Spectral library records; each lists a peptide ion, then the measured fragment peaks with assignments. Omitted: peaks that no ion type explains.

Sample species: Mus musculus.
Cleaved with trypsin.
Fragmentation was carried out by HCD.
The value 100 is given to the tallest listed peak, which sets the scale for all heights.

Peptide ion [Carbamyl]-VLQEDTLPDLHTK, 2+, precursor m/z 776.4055
101.07; 10 "imm. Q"
110.07; 15 "imm. H"
115.09; 20 "a1"
129.10; 5 "y1-H2O"
143.08; 34 "b1"
147.11; 5 "y1"
211.14; 4 "internal-LP"
213.09; 4 "internal-PD"
239.11; 6 "internal-HT"
240.10; 4 "internal-QE-H2O"
242.15; 36 "internal-LQ"
248.16; 9 "y2"
251.15; 4 "internal-LH"
256.17; 20 "b2"
258.11; 13 "internal-QE"
326.17; 5 "internal-LPD"
367.21; 7 "y3-H2O"
371.19; 13 "internal-LQE"
373.14; 5 "internal-QED"
384.23; 6 "b3"
385.22; 24 "y3"
463.23; 11 "internal-PDLH"
480.29; 7 "y4-H2O"
486.22; 7 "internal-LQED"
498.30; 25 "y4"
564.28; 7 "internal-PDLHT"
613.33; 5 "y5"
639.82; 9 "y11-H2O^2"
692.37; 14 "y6-H2O"
710.38; 100 "y6"
729.34; 4 "b6"
823.47; 16 "y7"
924.52; 21 "y8"
1021.53; 6 "y9-H2O"
1039.54; 34 "y9"
1168.58; 45 "y10"
1278.64; 4 "y11-H2O"
1279.62; 17 "y11-NH3"
1296.64; 8 "y11"
Confidence: highly likely, 85%

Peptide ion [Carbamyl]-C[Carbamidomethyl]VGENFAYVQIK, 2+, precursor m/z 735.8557
101.07; 5 "imm. Q"
120.08; 5 "imm. F"
129.10; 9 "y1-H2O"
130.09; 8 "y1-NH3"
133.04; 41 "imm. C(cam)"
136.08; 10 "imm. Y"
147.11; 14 "y1"
176.05; 54 "a1"
187.07; 5 "internal-GE"
204.04; 100 "b1"
228.13; 10 "internal-VQ"
235.11; 5 "internal-AY"
244.09; 4 "internal-EN"
260.20; 14 "y2"
262.12; 7 "internal-NF"
286.14; 5 "internal-VGE"
301.11; 8 "internal-GEN"
303.11; 24 "b2"
333.16; 8 "internal-NFA"
360.13; 13 "b3"
370.25; 15 "y3-H2O"
371.23; 19 "y3-NH3"
382.18; 5 "internal-FAY"
388.26; 22 "y3"
391.20; 10 "internal-YVQ"
400.18; 6 "internal-VGEN"
462.23; 4 "internal-AYVQ"
487.32; 31 "y4"
496.22; 6 "internal-NFAY"
650.39; 23 "y5"
721.42; 24 "y6"
733.26; 5 "b6-NH3"
750.29; 10 "b6"
868.49; 13 "y7"
982.54; 19 "y8"
1111.58; 6 "y9"
1151.58; 6 "y10-NH3"
1168.60; 34 "y10"
1267.67; 16 "y11"
Confidence: highly likely, 90%